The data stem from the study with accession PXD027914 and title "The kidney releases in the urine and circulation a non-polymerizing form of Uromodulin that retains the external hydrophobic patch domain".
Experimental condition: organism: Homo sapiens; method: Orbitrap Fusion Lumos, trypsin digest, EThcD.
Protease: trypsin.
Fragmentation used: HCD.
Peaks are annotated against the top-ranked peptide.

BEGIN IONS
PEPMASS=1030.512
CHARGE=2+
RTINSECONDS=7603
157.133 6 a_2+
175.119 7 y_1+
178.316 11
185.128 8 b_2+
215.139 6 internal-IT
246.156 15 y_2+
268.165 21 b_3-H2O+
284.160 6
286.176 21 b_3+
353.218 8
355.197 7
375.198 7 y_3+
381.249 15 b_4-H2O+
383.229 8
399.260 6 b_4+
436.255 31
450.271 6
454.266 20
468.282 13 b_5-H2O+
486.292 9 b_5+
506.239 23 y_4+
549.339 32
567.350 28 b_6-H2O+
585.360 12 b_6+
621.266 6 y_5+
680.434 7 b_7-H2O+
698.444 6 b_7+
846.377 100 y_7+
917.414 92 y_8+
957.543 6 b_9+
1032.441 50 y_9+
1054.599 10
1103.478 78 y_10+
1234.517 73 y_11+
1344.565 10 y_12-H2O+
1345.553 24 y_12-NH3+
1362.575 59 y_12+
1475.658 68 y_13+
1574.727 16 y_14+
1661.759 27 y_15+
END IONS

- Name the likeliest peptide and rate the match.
  1) AITISVLQMADAPQDMEAR (prob. 99%)

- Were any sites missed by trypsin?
  Zero missed sites.

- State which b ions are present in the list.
  b2, b3, b4, b5, b6, b7 and b9.

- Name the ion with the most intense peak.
  It is y_7+ at m/z 846.377: the last 7 residues (PQDMEAR), charge 1+.

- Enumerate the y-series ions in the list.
  y1, y2, y3, y4, y5, y7, y8, y9, y10, y11, y12, y13, y14 and y15.